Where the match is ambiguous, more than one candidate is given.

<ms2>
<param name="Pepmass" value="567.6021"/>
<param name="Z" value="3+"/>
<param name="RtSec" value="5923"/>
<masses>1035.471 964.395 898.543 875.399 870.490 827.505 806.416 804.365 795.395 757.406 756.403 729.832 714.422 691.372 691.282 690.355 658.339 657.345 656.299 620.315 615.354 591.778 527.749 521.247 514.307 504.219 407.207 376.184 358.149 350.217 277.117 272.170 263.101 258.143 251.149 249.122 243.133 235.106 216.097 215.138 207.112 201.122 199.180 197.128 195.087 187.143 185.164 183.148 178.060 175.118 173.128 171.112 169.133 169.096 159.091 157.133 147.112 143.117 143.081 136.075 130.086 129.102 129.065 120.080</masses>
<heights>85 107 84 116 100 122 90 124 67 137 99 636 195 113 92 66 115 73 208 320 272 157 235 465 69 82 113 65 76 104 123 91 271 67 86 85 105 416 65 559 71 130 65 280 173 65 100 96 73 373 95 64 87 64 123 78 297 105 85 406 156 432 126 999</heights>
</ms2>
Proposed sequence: EIFEQPESVVNTMR plus a sodium ion in place of a proton (+21.982 Da), site not determined
Reliability: fairly confident
Precursor neutral mass: 1699.784 Da
Fragment ions: immonium F (120.080) | y12^2 (729.832) | a2 (215.138) | y4 (521.247) | y1 (175.118) | y5 (620.315) | y9^2 (527.749) | y11^2 (656.299) | y10^2 (591.778) | internal FE (277.117) | y3 (407.207) | b8-H2O (964.395) | b2 (243.133) | y7 (806.416) | internal FE-CO (249.122) | y4-NH3 (504.219) | internal NT (216.097)

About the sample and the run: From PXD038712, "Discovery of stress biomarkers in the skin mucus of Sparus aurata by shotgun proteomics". Sample species: Sparus aurata. Conditions of this sample: material: skin mucus; treatment: hypoxia. Protein digestion was performed with trypsin. MS instrument: Q Exactive.